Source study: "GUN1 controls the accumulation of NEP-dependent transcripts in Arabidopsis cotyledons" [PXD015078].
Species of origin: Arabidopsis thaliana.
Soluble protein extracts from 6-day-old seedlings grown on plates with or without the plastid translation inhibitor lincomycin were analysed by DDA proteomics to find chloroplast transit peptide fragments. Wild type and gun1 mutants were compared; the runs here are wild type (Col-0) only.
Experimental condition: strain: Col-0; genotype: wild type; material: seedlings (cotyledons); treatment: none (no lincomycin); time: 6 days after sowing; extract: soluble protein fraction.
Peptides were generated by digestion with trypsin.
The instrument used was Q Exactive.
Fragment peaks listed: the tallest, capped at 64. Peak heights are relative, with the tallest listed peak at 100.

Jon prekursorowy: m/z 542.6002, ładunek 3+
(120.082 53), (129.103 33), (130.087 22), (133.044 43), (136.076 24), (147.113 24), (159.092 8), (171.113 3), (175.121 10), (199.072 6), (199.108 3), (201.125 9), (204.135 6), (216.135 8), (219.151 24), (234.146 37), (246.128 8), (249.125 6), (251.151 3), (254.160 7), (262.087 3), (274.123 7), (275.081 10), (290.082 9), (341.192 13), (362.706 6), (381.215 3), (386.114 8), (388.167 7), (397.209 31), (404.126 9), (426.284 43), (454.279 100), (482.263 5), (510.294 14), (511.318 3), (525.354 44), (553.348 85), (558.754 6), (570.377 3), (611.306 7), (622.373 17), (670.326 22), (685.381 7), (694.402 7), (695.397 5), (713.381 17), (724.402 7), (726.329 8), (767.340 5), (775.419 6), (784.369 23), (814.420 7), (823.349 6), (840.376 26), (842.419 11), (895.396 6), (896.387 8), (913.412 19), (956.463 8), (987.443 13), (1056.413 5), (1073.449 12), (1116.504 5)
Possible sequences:
* RPSLVC[+57.0215]ENC[+57.0215]LYSK | 0.99
Modifications: carbamidomethylation on C6 and carbamidomethylation on C9
Chemical formula: C68H112N20O22S2
Error: +5.3 ppm
Share of listed intensity explained: 76%
Neutral mass: 1624.779 Da
Peaks accounted for: 129.103 -> y1-H2O | 130.087 -> y1-NH3 | 133.044 -> imm(C(cam)) | 136.076 -> imm(Y) | 147.113 -> y1 | 199.108 -> y3²⁺ | 201.125 -> internal-SL | 216.135 -> y2-H2O | 234.146 -> y2 | 246.128 -> internal-C[+57.0215]L-CO | 254.160 -> b2 | 262.087 -> internal-C[+57.0215]E-CO | 274.123 -> internal-C[+57.0215]L | 275.081 -> internal-NC[+57.0215] | 290.082 -> internal-C[+57.0215]E | 341.192 -> b3 | 386.114 -> internal-C[+57.0215]EN-H2O | 388.167 -> internal-NC[+57.0215]L | 397.209 -> y3 | 404.126 -> internal-C[+57.0215]EN | 426.284 -> a4 | 454.279 -> b4 | 510.294 -> y4 | 525.354 -> a5 | 553.348 -> b5 | 558.754 -> b9²⁺ | 670.326 -> y5 | 685.381 -> a6 | 713.381 -> b6 | 726.329 -> y12-H2O²⁺ | 767.340 -> y6-NH3 | 784.369 -> y6 | 842.419 -> b7 | 895.396 -> y7-H2O | 896.387 -> y7-NH3 | 913.412 -> y7 | 956.463 -> b8 | 1056.413 -> y8-NH3 | 1073.449 -> y8 | 1116.504 -> b9